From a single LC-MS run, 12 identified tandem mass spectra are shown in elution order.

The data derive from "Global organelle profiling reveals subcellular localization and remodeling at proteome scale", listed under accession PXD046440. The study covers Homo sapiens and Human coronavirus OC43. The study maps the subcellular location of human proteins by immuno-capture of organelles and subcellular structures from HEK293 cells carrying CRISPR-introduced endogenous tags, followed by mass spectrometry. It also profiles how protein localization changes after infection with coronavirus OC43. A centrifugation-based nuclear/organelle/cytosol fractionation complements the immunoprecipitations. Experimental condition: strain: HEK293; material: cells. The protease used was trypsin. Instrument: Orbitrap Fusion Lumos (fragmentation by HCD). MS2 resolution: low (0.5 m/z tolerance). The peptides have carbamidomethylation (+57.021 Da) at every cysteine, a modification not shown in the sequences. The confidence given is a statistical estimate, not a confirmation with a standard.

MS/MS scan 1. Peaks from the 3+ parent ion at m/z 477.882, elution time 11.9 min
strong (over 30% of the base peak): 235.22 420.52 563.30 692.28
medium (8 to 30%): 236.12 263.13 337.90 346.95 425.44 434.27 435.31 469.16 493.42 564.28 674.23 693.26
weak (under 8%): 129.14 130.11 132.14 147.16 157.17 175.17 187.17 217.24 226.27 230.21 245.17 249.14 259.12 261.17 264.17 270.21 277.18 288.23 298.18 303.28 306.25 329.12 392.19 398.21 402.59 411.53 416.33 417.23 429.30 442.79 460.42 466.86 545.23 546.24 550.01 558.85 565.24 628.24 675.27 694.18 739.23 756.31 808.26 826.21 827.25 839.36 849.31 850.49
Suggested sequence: EWMTQQTEHNK
Confidence: probable
Alternative assignments: n/a
Peak identities:
| m/z | ion |
|---|---|
| 129.14 | y1-H2O |
| 147.16 | y1 |
| 261.17 | y2 |
| 288.23 | a2 |
| 398.21 | y3 |
| 442.79 | y7^2 |
| 493.42 | y8^2 |
| 558.85 | y9^2 |
| 628.24 | y5 |
| 756.31 | y6 |

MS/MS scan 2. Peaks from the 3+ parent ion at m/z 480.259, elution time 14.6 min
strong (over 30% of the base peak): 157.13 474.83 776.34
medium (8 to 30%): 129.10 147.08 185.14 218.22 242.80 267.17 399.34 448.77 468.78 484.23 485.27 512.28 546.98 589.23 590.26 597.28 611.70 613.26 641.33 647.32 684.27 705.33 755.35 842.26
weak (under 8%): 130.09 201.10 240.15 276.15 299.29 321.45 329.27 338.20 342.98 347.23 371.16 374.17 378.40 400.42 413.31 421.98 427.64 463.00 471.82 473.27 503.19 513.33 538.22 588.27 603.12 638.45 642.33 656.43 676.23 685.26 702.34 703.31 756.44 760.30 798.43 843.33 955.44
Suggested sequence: IRELENSLHEAK
Confidence: confident
Alternative assignments: n/a
Peak identities:
| m/z | ion |
|---|---|
| 129.10 | y1-H2O |
| 147.08 | y1 |
| 201.10 | y2-NH3 |
| 218.22 | y2 |
| 242.80 | y4^2 |
| 267.17 | y7^3 |
| 347.23 | y3 |
| 371.16 | a3 |
| 378.40 | b6^2 |
| 484.23 | y4 |
| 485.27 | y4 M+1 |
| 512.28 | b4 |
| 513.33 | b4 M+1 |
| 546.98 | b9^2 |
| 597.28 | y5 |
| 611.70 | b10^2 |
| 641.33 | b5 |
| 642.33 | b5 M+1 |
| 647.32 | b11^2 |
| 684.27 | y6 |
| 685.26 | y6 M+1 |
| 755.35 | b6 |
| 798.43 | y7 |
| 842.26 | b7 |
| 843.33 | b7 M+1 |
| 955.44 | b8 |

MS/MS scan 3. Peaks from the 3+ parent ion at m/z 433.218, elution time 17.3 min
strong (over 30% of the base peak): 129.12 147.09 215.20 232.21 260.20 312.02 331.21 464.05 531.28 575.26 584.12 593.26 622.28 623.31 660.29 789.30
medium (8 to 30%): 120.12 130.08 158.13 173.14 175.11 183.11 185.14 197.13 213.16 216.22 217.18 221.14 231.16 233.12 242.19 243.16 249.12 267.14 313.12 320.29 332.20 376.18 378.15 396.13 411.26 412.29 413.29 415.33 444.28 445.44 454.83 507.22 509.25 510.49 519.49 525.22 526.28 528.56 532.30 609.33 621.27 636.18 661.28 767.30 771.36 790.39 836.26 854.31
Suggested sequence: LEEHEESLVGR
Confidence: confident
Alternative assignments: n/a
Peak identities:
| m/z | ion |
|---|---|
| 175.11 | y1 |
| 215.20 | a2 |
| 232.21 | y2 |
| 243.16 | b2 |
| 331.21 | y3 |
| 444.28 | y4 |
| 464.05 | y8^2 |
| 509.25 | b4 |
| 528.56 | y9^2 |
| 531.28 | y5 |
| 532.30 | y5 M+1 |
| 593.26 | y10^2 |
| 660.29 | y6 |
| 661.28 | y6 M+1 |
| 767.30 | b6 |
| 789.30 | y7 |
| 790.39 | y7 M+1 |
| 854.31 | b7 |

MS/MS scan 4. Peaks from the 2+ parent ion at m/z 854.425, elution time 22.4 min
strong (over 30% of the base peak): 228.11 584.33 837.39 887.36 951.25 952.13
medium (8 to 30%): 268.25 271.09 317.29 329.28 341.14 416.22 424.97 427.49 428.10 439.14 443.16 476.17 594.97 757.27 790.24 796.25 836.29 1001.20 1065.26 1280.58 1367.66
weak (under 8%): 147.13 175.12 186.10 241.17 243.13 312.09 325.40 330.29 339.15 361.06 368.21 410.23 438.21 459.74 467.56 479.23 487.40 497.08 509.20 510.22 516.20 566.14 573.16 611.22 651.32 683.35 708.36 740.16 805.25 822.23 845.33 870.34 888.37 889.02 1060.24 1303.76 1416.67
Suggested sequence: VQISSQNPPPSPM(ox)PGR
Confidence: confident
Alternative assignments: n/a
Peak identities:
| m/z | ion |
|---|---|
| 175.12 | y1 |
| 228.11 | b2 |
| 312.09 | y3-NH3 |
| 329.28 | y3 |
| 341.14 | b3 |
| 410.23 | b4-H2O |
| 427.49 | y8^2 |
| 428.10 | b4 |
| 476.17 | y4 |
| 487.40 | a5 |
| 497.08 | b5-H2O |
| 573.16 | y5 |
| 757.27 | y7 or b7 |
| 836.29 | b8-H2O or y8-H2O |
| 837.39 | b8-NH3 or y8-NH3 |
| 845.33 | p-H2O^2 |
| 951.25 | y9 |
| 952.13 | y9 M+1 |
| 1065.26 | y10 |
| 1280.58 | y12 |
| 1367.66 | y13 |

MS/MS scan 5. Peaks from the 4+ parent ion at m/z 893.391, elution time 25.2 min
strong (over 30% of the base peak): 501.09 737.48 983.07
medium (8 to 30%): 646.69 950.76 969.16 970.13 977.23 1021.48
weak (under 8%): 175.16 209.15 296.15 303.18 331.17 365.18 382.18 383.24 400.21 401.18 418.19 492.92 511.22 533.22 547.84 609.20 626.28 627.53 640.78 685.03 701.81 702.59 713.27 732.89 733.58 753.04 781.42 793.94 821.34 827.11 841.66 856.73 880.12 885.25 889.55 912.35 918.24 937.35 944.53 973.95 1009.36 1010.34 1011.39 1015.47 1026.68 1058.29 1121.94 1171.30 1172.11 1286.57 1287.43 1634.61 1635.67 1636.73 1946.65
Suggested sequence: (pyro)-QPSSQDPPDASHCEDPQAHTVTSDPVRDTQER
Confidence: confident
Alternative assignments: n/a
Peak identities:
| m/z | ion |
|---|---|
| 175.16 | y1 |
| 296.15 | b3 |
| 365.18 | b4-H2O |
| 383.24 | b4 |
| 501.09 | y8^2 |
| 626.28 | b6 |
| 646.69 | y17^3 |
| 856.73 | y15^2 |
| 969.16 | y17^2 |

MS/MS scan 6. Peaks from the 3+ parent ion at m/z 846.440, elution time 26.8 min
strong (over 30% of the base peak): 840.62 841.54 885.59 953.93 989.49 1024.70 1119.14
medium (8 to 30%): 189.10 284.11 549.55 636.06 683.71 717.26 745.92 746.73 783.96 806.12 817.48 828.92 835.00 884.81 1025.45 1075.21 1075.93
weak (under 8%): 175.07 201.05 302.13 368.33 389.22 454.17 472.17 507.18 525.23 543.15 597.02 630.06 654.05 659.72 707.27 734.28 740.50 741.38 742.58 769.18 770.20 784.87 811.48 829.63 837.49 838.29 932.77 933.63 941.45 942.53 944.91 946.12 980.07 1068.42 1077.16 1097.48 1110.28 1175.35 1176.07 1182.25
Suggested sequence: STISTAAHSAAQAQDRPTATVSPLR
Confidence: confident
Alternative assignments: n/a
Peak identities:
| m/z | ion |
|---|---|
| 175.07 | y1 |
| 189.10 | b2 |
| 284.11 | b3-H2O |
| 302.13 | b3 |
| 368.33 | y3-NH3 |
| 389.22 | b4 |
| 549.55 | y10^2 |
| 636.06 | y18^3 |
| 683.71 | y20^3 or b21-H2O^3 |
| 717.26 | y21^3 |
| 783.96 | y23^3 |
| 806.12 | y15^2 |
| 817.48 | y24^3 |
| 840.62 | p-H2O^3 |
| 841.54 | y16^2 |
| 884.81 | y17^2 |
| 933.63 | b19^2 |
| 941.45 | y9 |
| 942.53 | y9 M+1 |
| 953.93 | y18^2 |
| 989.49 | y19^2 |
| 1024.70 | y20^2 |
| 1075.21 | y21^2 |
| 1175.35 | y23^2 |
| 1182.25 | b24^2 |

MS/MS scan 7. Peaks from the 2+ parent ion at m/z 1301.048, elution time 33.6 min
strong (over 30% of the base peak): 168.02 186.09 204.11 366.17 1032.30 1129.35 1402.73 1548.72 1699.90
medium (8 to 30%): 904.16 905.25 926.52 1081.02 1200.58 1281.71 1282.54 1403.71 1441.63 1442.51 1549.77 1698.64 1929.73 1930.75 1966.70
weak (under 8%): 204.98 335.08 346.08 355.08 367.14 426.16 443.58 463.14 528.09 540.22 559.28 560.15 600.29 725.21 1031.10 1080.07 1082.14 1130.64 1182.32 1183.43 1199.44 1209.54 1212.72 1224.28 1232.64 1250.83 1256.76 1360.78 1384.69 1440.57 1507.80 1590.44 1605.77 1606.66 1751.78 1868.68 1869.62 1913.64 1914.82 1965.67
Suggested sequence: GQCPPPPGLPCPCTGVSDCSGGTDK
Confidence: probable
Alternative assignments: n/a
Peak identities:
| m/z | ion |
|---|---|
| 168.02 | b2-H2O |
| 186.09 | b2 |
| 426.16 | b4-NH3 |
| 540.22 | b5 |
| 904.16 | b9 |
| 926.52 | y9 |
| 1080.07 | y21^2 |
| 1183.43 | y12 |
| 1440.57 | y14 |
| 1548.72 | a15 |

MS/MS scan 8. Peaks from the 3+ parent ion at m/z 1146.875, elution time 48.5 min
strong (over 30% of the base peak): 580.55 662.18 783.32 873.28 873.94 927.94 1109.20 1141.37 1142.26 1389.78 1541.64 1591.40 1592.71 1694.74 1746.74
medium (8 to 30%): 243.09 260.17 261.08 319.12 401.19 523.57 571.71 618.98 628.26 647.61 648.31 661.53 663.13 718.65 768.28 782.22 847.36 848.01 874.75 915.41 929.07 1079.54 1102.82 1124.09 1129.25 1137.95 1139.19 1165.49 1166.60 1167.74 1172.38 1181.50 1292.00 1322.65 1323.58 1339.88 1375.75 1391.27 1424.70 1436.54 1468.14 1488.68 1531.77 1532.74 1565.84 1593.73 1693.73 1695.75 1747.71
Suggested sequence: DERPHFYTLYLEEPDSSGHSYGPVSSEVIK
Confidence: probable
Alternative assignments: n/a
Peak identities:
| m/z | ion |
|---|---|
| 243.09 | y2-NH3 |
| 260.17 | y2 |
| 401.19 | b3 |
| 523.57 | b8^2 |
| 580.55 | b9^2 |
| 662.18 | y6 |
| 718.65 | b11^2 |
| 782.22 | b6 |
| 783.32 | b12^2 |
| 847.36 | b13^2 |
| 873.28 | y17^2 |
| 915.41 | y9 |
| 1137.95 | b19^2 |
| 1165.49 | y11 |
| 1181.50 | b20^2 |
| 1322.65 | b10 |
| 1339.88 | b23^2 |
| 1531.77 | b27-H2O^2 |
| 1693.73 | b13 |

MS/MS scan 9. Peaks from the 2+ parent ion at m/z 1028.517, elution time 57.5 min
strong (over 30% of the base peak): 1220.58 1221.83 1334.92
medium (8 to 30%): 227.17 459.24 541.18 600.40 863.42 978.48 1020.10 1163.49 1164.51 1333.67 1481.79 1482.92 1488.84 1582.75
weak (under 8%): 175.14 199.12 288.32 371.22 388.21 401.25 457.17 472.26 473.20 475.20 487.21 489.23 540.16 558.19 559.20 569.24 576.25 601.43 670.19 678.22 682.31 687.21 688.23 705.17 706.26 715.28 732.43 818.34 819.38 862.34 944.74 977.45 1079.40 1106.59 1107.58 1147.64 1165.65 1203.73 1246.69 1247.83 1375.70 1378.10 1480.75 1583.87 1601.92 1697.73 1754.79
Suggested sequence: TGCHLLEVQNIITELCR
Confidence: probable
Alternative assignments: n/a
Peak identities:
| m/z | ion |
|---|---|
| 175.14 | y1 |
| 541.18 | a5 |
| 569.24 | b5 |
| 678.22 | y5 |
| 682.31 | b6 |
| 978.48 | y16^2 |
| 1582.75 | y13-H2O |

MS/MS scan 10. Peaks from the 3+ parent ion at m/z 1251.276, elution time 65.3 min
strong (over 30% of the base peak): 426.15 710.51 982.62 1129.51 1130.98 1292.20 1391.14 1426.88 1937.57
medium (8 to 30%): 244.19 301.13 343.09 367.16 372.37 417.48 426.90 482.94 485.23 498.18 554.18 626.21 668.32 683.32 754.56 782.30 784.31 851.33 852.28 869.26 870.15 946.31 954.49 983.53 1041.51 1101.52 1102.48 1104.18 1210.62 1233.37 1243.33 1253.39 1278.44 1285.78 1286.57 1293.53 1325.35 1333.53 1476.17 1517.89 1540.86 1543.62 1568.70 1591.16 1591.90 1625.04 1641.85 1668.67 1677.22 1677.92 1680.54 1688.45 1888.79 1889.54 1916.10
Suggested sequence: GENVATTEVADTVGLVDFVQEVNVYGVHVPDHEGR
Confidence: probable
Alternative assignments: n/a
Peak identities:
| m/z | ion |
|---|---|
| 301.13 | b3 |
| 343.09 | y3-H2O |
| 498.18 | y4 |
| 554.18 | b6-H2O |
| 710.51 | y6 |
| 784.31 | b8-H2O |
| 946.31 | y8 |
| 954.49 | b10-H2O |
| 1041.51 | y18^2 |
| 1102.48 | y10 |
| 1233.37 | y22^2 |
| 1333.53 | y24^2 |
| 1391.14 | y25^2 |
| 1476.17 | y27^2 |
| 1591.16 | y29^2 |
| 1677.22 | y31^2 |

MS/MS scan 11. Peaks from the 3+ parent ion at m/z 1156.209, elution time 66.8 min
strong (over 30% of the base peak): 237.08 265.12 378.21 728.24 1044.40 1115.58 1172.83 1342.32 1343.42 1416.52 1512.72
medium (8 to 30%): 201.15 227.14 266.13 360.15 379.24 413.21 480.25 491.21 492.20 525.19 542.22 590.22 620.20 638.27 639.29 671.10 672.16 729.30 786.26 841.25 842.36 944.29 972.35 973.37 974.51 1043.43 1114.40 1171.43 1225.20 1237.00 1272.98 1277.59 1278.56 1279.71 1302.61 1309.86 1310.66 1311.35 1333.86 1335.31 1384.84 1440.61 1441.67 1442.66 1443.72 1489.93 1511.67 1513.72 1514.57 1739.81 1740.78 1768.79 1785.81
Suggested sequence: TYLLFFPNDEVM(ox)NQNLAYYAAMLGEEHTR
Confidence: confident
Alternative assignments: n/a
Peak identities:
| m/z | ion |
|---|---|
| 237.08 | a2 |
| 265.12 | b2 |
| 360.15 | b3-H2O |
| 378.21 | b3 |
| 379.24 | b3 M+1 |
| 413.21 | y3 |
| 491.21 | b4 |
| 525.19 | y4-NH3 |
| 542.22 | y4 |
| 620.20 | b5-H2O |
| 638.27 | b5 |
| 639.29 | y11^2 |
| 671.10 | y5 |
| 728.24 | y6 |
| 786.26 | y20^3 |
| 841.25 | y7 |
| 972.35 | y8 |
| 1043.43 | y9 |
| 1114.40 | y10 |
| 1277.59 | y11 |
| 1440.61 | y12 |
| 1511.67 | y13 |

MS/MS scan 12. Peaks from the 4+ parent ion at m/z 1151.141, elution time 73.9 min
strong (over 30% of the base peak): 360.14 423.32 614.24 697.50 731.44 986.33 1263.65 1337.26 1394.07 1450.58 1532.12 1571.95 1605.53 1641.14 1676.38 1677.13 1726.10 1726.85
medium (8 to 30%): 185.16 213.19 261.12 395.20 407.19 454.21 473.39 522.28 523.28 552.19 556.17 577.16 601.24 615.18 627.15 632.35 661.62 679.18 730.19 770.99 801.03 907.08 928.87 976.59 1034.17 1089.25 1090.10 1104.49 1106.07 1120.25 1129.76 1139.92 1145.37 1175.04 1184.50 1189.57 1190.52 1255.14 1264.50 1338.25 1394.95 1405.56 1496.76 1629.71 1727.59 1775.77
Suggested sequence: VLM(ox)LQEPLLVVAAFYILFFTVIIYVRLDFSITKDPAAEAR
Confidence: probable
Alternative assignments: n/a
Peak identities:
| m/z | ion |
|---|---|
| 185.16 | a2 |
| 213.19 | b2 |
| 360.14 | b3 |
| 473.39 | b4 |
| 601.24 | b5 |
| 614.24 | y6 |
| 615.18 | y6 M+1 |
| 697.50 | b13^2 |
| 730.19 | b6 |
| 770.99 | b14^2 |
| 976.59 | y17^2 |
| 1189.57 | y21^2 |
| 1263.65 | y22^2 |
| 1676.38 | y29^2 |